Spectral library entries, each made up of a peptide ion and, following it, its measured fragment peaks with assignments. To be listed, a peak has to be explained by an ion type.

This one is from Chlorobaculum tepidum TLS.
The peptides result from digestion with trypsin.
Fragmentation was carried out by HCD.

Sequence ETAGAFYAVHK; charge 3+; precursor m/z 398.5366
m=200.103 h=23.0 <internal AGA>
m=213.087 h=16.5 <b2-H2O>
m=266.161 h=55.3 <y2-H2O>
m=276.134 h=13.0 <internal GAF>
m=284.124 h=18.9 <b3-H2O>
m=284.172 h=100.0 <y2>
m=308.172 h=30.2 <internal AVH>
m=341.145 h=35.5 <b4-H2O>
m=382.177 h=14.8 <internal AFY>
m=382.709 h=14.9 <y6++>
m=383.241 h=28.5 <y3>
m=412.182 h=12.8 <b5-H2O>
m=454.278 h=79.3 <y4>
m=471.236 h=18.1 <internal YAVH>
m=617.342 h=88.8 <y5>
m=764.410 h=28.3 <y6>
m=892.467 h=8.6 <y8>
P(correct): 99%

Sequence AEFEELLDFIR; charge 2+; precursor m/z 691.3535
m=201.087 h=55.5 <b2>
m=215.139 h=2.8 <internal EL-CO>
m=229.118 h=2.5 <internal LD>
m=241.082 h=4.7 <internal EE-H2O>
m=243.134 h=2.7 <internal EL>
m=249.123 h=38.3 <internal EF-CO>
m=259.092 h=8.4 <internal EE>
m=259.108 h=4.7 <internal EF-H2O>
m=271.177 h=3.4 <y2-NH3>
m=277.118 h=39.0 <internal EF>
m=288.203 h=9.5 <y2>
m=348.155 h=11.8 <b3>
m=372.176 h=2.8 <internal EEL>
m=376.187 h=4.3 <internal LDF>
m=388.151 h=4.2 <internal EFE-H2O>
m=406.161 h=21.1 <internal EFE>
m=418.245 h=4.1 <y3-NH3>
m=435.272 h=44.1 <y3>
m=449.204 h=2.8 <a4>
m=477.198 h=5.2 <b4>
m=519.245 h=5.4 <internal FEEL>
m=533.273 h=4.2 <y4-NH3>
m=550.299 h=44.2 <y4>
m=663.383 h=71.8 <y5>
m=776.466 h=72.0 <y6>
m=887.499 h=11.3 <y7-H2O>
m=905.508 h=100.0 <y7>
m=1016.541 h=13.9 <y8-H2O>
m=1034.551 h=74.6 <y8>
m=1181.620 h=66.3 <y9>
m=1292.649 h=3.5 <y10-H2O>
P(correct): 99%

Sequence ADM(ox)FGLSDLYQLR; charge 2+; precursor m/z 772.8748
m=288.203 h=20.1 <y2>
m=334.107 h=33.1 <b3>
m=579.328 h=15.9 <y4>
m=692.408 h=44.7 <y5>
m=807.435 h=26.4 <y6>
m=894.468 h=100.0 <y7>
m=1007.549 h=34.2 <y8>
m=1064.573 h=85.8 <y9>
m=1211.645 h=53.2 <y10>
P(correct): 99%

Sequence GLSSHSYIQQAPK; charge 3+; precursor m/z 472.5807
m=226.155 h=24.0 <y2-H2O>
m=240.134 h=11.5 <b3-H2O>
m=244.166 h=100.0 <y2>
m=294.120 h=17.2 <internal SSH-H2O>
m=312.130 h=21.7 <internal SSH>
m=315.203 h=29.1 <y3>
m=399.162 h=17.2 <internal SSHS>
m=426.236 h=13.7 <y4-NH3>
m=443.261 h=13.2 <y4>
m=527.277 h=11.6 <y9-H2O++>
m=527.775 h=15.4 <y9-NH3++>
m=536.283 h=27.9 <y9++>
m=554.293 h=20.5 <y5-NH3>
m=571.319 h=19.3 <y5>
m=623.314 h=23.4 <y11++>
m=684.403 h=15.4 <y6>
m=732.331 h=11.9 <b7>
m=847.466 h=19.7 <y7>
m=934.497 h=42.1 <y8>
P(correct): 99%

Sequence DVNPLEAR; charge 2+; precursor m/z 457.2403
m=183.149 h=4.9 <internal PL-CO>
m=187.108 h=100.0 <a2>
m=197.092 h=1.5 <b2-H2O>
m=211.144 h=4.1 <internal PL>
m=215.103 h=21.2 <b2>
m=229.129 h=2.2 <y2-NH3>
m=246.156 h=24.9 <y2>
m=293.171 h=16.9 <y5++>
m=329.147 h=2.6 <b3>
m=340.186 h=3.4 <internal PLE>
m=357.189 h=3.4 <y3-H2O>
m=358.171 h=1.6 <y3-NH3>
m=375.199 h=16.1 <y3>
m=411.225 h=2.2 <internal PLEA>
m=471.256 h=1.6 <y4-NH3>
m=488.283 h=13.6 <y4>
m=567.322 h=2.2 <y5-H2O>
m=568.309 h=2.9 <y5-NH3>
m=585.336 h=83.2 <y5>
m=682.351 h=7.6 <y6-NH3>
m=699.378 h=42.1 <y6>
P(correct): 99%